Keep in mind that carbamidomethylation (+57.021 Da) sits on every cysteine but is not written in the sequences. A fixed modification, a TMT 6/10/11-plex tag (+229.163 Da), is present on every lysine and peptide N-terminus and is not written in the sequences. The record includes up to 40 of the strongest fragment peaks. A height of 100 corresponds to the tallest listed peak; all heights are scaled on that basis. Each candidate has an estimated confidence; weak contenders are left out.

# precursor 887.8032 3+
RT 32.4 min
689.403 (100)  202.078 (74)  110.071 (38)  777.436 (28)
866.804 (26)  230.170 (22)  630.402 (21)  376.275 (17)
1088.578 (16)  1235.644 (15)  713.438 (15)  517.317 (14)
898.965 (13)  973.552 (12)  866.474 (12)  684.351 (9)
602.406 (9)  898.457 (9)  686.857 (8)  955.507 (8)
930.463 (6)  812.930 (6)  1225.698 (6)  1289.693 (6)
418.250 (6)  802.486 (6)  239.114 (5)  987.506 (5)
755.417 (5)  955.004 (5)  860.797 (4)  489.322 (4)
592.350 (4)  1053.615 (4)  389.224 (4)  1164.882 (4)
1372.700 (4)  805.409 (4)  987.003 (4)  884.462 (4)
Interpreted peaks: 376.275 y1 +K | 592.350 y3 +SE | 689.403 y4 +P | 802.486 y5 +I | 973.552 y7 +GN | 1088.578 y8 +N(+0.98) | 1235.644 y9 +F | 1372.700 y10 +H | 686.857 y10++ | 418.250 b2 +ST | 517.317 b3 +V | 630.402 b4 +I | 777.436 b5 +M(+15.99) | 1289.693 b11 | 930.463 b16++ | 987.003 b17++ +I | 713.438 b5-CH4SO | 1053.615 b9-CH4SO | 1225.698 b11-CH4SO | 489.322 a3 | 602.406 a4 | 866.474 parent-CH4SO+++ | 239.114 internal TH | 110.071 imm. H | 230.170 cleaved tag | 866.804 parent-CH4SO+++ isotope | 987.506 b17++ isotope
Best hit: STVIM(+15.99)PGSVATHFN(+0.98)GNIPSEK
Match confidence: 98%
Alternatives: -
Modified residues: oxidation on M5 and deamidation on N14 | Chemical formula: C111[13C]8H191N27[15N]2O37S | Theoretical neutral mass: 2660.3885 Da | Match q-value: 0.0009 | Neutral mass: 2660.388 Da | Residues the ladder does not order: S1-T2, P6-T11, G15-N16, S19-E20

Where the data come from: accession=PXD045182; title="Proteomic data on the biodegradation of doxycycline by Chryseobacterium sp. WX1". The specimen is from Chryseobacterium sp. P567. Cells lysed in 8 M urea/1% SDS with sonication, BCA quantified, reduced, alkylated, digested; peptides TMT-labelled, pooled, fractionated by high-pH C18 UPLC; fractions analysed on Orbitrap Exploris 480. Conditions of this sample: strain: WX1; material: cells; time: 24 h; medium: doxycycline degradation medium. The protease here was trypsin. Spectra from Orbitrap Exploris 480, fragmentation method HCD.